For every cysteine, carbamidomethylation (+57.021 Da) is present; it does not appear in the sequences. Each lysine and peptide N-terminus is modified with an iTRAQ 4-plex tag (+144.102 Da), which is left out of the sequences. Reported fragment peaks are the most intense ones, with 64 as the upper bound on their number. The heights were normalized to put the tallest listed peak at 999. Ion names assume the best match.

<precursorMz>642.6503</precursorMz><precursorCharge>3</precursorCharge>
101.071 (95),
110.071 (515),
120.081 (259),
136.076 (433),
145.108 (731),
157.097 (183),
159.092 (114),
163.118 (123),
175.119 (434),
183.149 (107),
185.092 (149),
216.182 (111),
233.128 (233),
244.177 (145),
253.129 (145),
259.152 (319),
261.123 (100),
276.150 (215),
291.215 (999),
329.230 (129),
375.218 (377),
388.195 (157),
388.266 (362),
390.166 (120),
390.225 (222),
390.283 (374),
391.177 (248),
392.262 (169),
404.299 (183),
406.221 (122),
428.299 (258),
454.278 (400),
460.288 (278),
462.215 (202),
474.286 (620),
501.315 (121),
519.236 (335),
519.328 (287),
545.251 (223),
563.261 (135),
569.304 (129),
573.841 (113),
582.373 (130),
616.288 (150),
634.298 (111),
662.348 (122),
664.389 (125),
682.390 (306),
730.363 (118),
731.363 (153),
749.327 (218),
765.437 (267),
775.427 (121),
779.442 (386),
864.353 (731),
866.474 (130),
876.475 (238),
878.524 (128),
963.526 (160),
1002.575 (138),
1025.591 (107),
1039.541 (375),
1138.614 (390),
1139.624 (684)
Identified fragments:
291.215: y1
390.283: y2
519.328: y3
682.390: y4
779.442: y5
390.225: y5++
866.474: y6
963.526: y7
276.150: b1
391.177: b2
462.215: b3
563.261: b4
634.298: b5
749.327: b6
864.353: b7
501.315: y3-H2O
545.251: b4-H2O
616.288: b5-H2O
390.166: int(PYE)
136.076: imm. Y
145.108: cleaved tag
Ranked matches:
1. MDATAN[Deamidated]DVPSPYEVK (confident)
Chemical formula: C78[13C]6H132N18[15N]2O29S
Matched intensity: 40%
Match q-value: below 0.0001
Taxon: Mus musculus
Observed mass: 1924.929 Da
Order not shown by the fragments: none

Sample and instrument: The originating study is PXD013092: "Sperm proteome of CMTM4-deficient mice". This one is from Mus musculus. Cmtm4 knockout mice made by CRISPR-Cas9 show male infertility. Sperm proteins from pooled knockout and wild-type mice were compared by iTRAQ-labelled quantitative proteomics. Recorded for this sample: material: sperm; itraq mix: Cmtm4 knockout and wild type. Proteolysis: trypsin. Acquired on Q Exactive.